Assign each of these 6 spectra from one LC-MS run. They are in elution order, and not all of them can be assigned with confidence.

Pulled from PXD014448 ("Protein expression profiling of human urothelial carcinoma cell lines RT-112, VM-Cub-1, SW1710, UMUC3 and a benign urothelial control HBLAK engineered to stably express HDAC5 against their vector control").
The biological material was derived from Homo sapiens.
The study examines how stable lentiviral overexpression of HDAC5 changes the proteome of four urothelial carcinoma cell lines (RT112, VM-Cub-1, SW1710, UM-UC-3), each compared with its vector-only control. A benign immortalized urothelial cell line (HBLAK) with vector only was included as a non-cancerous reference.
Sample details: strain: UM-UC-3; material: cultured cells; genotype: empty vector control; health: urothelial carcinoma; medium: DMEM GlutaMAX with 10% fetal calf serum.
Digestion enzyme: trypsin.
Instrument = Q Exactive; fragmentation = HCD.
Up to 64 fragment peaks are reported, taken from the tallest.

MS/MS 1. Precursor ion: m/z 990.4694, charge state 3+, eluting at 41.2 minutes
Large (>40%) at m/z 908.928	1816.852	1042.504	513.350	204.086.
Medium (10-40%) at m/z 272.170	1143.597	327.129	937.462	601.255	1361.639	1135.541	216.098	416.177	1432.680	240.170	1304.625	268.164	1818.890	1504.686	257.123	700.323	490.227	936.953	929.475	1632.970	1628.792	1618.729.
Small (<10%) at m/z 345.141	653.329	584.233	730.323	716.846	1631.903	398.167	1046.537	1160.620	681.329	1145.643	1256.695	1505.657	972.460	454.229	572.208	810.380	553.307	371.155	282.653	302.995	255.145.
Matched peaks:
- 216.098: b2
- 255.145: y2-NH3
- 257.123: internal-AGQ
- 268.164: internal-PGI
- 272.170: y2
- 327.129: b3-H2O
- 345.141: b3
- 398.167: b4-H2O
- 416.177: b4
- 513.350: y4
- 584.233: b6-NH3
- 601.255: b6
- 681.329: y13^2
- 700.323: b7
- 716.846: y14^2
- 908.928: y18^2
- 1042.504: y21^2
- 1135.541: y23^2
- 1304.625: y12
- 1361.639: y13
- 1432.680: y14
- 1618.729: y16
- 1816.852: y18
Best candidate: (+57.02)-GTEAGQVGEPGIPTGEAGPSC(+57.02)SSASDKLPR (confidence 30%)

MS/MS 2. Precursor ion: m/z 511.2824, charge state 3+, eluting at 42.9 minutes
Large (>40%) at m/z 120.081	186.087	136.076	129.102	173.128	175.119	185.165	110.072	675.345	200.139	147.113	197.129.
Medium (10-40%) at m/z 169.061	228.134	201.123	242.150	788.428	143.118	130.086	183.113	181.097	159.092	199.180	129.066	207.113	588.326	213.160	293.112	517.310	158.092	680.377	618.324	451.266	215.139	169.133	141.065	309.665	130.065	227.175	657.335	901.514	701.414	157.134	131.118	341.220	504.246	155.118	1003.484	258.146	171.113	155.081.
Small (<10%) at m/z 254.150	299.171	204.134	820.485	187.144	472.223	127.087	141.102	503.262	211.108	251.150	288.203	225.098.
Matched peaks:
- 129.102: y1-H2O
- 130.086: y1-NH3
- 147.113: y1
- 200.139: a2
- 201.123: y2-NH3
- 211.108: b2-NH3
- 228.134: b2
- 588.326: y10^2
- 657.335: b11^2
Best candidate: NIQVEQMTKLQAK selected as M+1 (confidence 75%)

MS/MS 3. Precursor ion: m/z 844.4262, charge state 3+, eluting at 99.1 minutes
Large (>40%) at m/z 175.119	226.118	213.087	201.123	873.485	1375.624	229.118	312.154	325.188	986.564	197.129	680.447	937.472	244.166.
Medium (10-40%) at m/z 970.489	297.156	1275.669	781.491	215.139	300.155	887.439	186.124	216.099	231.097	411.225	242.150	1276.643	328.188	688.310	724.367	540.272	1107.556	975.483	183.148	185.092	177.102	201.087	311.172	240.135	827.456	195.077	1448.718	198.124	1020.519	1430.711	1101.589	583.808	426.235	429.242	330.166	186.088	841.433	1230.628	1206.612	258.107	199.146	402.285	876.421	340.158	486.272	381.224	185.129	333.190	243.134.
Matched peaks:
- 186.124: b1
- 244.166: y2
- 381.224: y3
- 411.225: b3-NH3
- 583.808: b11-H2O^2
- 724.367: y6
- 841.433: b8
- 887.439: y7
- 970.489: b9
- 1276.643: y10
- 1430.711: y12-H2O
- 1448.718: y12
Best candidate: (+57.02)-KIEIGDGAELTAEFLYDEVHPK (confidence 20%); or K(+57.02)IEIGDGAELTAEFLYDEVHPK (confidence 20%)
The doubt is over which residue is modified.

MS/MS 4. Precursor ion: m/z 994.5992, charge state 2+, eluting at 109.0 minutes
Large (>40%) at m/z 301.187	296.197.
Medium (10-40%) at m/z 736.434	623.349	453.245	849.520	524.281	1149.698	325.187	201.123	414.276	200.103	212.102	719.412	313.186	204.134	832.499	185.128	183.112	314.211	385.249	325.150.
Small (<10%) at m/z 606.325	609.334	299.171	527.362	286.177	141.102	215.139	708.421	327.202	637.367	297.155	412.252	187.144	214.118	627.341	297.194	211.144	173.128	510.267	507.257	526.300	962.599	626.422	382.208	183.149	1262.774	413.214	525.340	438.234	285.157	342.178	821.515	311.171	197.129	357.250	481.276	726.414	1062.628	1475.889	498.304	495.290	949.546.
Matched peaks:
- 185.128: b2
- 327.202: b4
- 495.290: b6-H2O
- 719.412: y6
- 949.546: y19-NH3^2
Best candidate: ALAAVSLSLALASVTIRSSR selected as M+2 (confidence 60%)

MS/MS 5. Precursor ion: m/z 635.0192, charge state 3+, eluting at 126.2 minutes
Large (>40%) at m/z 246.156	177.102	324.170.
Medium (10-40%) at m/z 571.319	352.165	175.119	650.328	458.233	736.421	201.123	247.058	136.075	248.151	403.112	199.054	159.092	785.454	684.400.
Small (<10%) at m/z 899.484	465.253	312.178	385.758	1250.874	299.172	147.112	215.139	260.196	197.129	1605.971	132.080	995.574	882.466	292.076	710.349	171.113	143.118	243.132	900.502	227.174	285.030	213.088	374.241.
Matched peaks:
- 143.118: internal-GI-CO
- 171.113: internal-GI
- 175.119: y1
- 177.102: a1
- 197.129: internal-TI-H2O
- 213.088: internal-PD
- 215.139: internal-TI
- 227.174: internal-IL
- 246.156: y2
- 299.172: internal-LQG
- 324.170: a2
- 352.165: b2
- 458.233: y4
- 465.253: b3
- 571.319: y5
- 650.328: b5
- 684.400: y6
- 785.454: y7
- 882.466: y8-NH3
- 899.484: y8
Best candidate: (+57.02)-FFLQGIQLNTILPDAR (confidence 70%)

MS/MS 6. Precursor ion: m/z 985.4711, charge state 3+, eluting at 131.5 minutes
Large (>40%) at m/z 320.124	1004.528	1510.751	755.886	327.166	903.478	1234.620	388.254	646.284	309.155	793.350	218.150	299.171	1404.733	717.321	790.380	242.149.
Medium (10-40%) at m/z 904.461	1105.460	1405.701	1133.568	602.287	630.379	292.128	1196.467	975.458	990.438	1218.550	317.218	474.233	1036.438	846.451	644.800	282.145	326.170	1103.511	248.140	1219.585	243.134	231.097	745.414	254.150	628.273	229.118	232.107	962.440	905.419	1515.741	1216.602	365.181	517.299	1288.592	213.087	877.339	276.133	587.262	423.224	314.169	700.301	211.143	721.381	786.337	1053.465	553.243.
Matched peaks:
- 213.087: internal-DP
- 218.150: y2
- 229.118: internal-DL
- 231.097: internal-TE
- 242.149: internal-IQ
- 243.134: internal-LE
- 248.140: internal-QF-CO
- 276.133: internal-QF
- 292.128: a2
- 299.171: internal-IQG
- 309.155: internal-PTQ-H2O
- 314.169: internal-LEA
- 317.218: y3
- 320.124: b2
- 327.166: internal-PTQ
- 388.254: y4
- 474.233: internal-PTQF
- 517.299: y5
- 628.273: b5-H2O
- 630.379: y6
- 646.284: b5
- 717.321: internal-PTQFQD
- 745.414: y7
- 793.350: b6
- 846.451: y8
- 903.478: y9
- 1004.528: y10
- 1036.438: b8
- 1133.568: y11
- 1196.467: b9
- 1216.602: y12-H2O
- 1234.620: y12
- 1404.733: y14
- 1515.741: y15-NH3
Best candidate: (+57.02)-FDPTQFQDC(+57.02)IIQGLTETGTDLEAVAK (confidence 75%)